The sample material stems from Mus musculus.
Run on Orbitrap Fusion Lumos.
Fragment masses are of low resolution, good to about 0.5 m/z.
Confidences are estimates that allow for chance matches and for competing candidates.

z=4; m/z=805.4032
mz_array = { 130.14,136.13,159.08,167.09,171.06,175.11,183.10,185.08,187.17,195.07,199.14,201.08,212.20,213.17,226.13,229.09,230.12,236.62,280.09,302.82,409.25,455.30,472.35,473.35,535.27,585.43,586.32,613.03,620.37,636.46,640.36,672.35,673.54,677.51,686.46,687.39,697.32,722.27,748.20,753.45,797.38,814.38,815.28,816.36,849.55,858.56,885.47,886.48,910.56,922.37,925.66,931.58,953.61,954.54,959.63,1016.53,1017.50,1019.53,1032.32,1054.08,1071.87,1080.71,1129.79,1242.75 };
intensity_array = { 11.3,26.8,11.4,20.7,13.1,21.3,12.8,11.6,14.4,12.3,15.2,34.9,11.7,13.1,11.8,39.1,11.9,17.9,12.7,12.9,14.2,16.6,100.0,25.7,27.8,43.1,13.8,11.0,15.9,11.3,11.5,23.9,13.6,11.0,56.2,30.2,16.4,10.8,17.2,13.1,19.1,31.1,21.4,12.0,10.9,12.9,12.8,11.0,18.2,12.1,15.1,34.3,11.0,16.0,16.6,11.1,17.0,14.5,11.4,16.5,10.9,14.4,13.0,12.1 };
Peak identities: no assignments
Interpretation: unassigned